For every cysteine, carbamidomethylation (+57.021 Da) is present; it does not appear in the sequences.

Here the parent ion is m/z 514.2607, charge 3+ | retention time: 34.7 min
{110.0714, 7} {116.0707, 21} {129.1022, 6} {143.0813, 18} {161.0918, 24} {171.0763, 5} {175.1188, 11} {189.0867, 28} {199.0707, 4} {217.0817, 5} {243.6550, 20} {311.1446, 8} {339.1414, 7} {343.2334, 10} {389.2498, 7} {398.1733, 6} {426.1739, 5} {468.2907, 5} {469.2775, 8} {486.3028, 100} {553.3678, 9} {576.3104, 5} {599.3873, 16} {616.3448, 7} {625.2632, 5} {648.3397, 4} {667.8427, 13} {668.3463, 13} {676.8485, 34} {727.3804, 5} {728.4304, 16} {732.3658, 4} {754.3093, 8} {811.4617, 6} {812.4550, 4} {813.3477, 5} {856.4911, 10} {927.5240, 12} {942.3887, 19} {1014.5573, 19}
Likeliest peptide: STGSGHSAQELPTIR
Posterior probability: 0.99
Mods: none
Formula: C63H105N21O24
Theoretical neutral mass: 1539.7641 Da
Mass error: -2.5 ppm
Backbone bonds with an ion: 11 of 14
Taxon: Homo sapiens
Neutral mass: 1539.760 Da
Order not shown by the fragments: S1-T2, S4-G5, T13-I14
Annotated peaks: y4 = 486.30; y13²⁺ = 676.85; b2 = 189.09; a2 = 161.09; y4²⁺ = 243.66; y9 = 1014.56; b10 = 942.39; y6 = 728.43; y5 = 599.39; y13-H2O²⁺ 13C = 668.35; y13-H2O²⁺ = 667.84; y8 = 927.52; y1 = 175.12; y7 = 856.49; y4-NH3 = 469.28; immonium H = 110.07; int GSGH = 339.14; y3 = 389.25; b9-H2O²⁺ = 398.17; b9 = 813.35; b2-H2O = 171.08; y10²⁺ = 576.31; y4-H2O = 468.29; y12²⁺ = 648.34

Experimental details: Sample species: Homo sapiens. The spectra were recorded with HCD fragmentation.